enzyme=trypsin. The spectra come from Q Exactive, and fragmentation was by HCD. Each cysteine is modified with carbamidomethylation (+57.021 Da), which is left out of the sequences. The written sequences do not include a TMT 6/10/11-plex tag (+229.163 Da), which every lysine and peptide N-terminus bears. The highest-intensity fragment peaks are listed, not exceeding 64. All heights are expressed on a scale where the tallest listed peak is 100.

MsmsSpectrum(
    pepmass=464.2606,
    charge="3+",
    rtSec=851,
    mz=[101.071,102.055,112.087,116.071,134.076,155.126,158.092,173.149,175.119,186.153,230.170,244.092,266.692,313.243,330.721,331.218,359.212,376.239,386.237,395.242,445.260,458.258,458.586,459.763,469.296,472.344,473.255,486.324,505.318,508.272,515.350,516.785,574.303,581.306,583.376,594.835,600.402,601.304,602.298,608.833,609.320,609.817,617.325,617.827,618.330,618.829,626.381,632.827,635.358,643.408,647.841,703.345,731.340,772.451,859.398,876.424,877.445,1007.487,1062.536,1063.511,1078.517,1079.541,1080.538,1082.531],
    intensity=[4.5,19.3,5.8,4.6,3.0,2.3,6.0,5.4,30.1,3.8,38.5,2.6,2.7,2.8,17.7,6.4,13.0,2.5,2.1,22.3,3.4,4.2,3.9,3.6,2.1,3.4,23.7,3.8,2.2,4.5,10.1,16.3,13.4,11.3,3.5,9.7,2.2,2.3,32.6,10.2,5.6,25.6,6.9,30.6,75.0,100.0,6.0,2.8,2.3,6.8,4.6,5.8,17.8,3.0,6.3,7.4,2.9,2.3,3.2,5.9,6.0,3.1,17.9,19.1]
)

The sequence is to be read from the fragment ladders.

The precursor ion at m/z 464.2606 carries charge 3+, so its neutral mass is 1389.760 Da.

b-ion ladder, read starting at the N-terminus, from a single proton (1.007):
b1 359.212: +358.205 = E with the terminal +229.16
b2 473.255: +114.043 = N
b3 602.298: +129.043 = E
b4 731.340: +129.042 = E
b5 859.398: +128.058 = Q
MH+ - H2O - last b ion: 513.36 = a gap that could be K(+229.16) + R

So far the sequence reads ENEEQ<gap 513.36>, with masses in place of the unread parts.

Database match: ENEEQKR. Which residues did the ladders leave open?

- K(+229.16)R: calculated 513.359, observed 513.36
Whole peptide: calculated 1389.762 Da, measured 1389.760.

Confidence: confident, 99%
Fragment matches:
101.07  imm Q
102.06  imm E
112.09  imm R-NH3
158.09  y1-NH3+
175.12  y1+
230.17  tag ion
266.69  y2++
330.72  y3++
331.22  a1+
359.21  b1+
386.24  y4-H2O++
395.24  y4++
445.26  a2+
458.26  precursor-H2O+++
458.59  precursor-NH3+++
459.76  y5++
473.26  b2+
508.27  y6-NH3++
515.35  y2-NH3+
516.79  y6++
574.30  a3+
602.30  b3+
608.83  b6++
643.41  y3-NH3+
703.35  a4+
731.34  b4+
772.45  y4-NH3+
859.40  b5+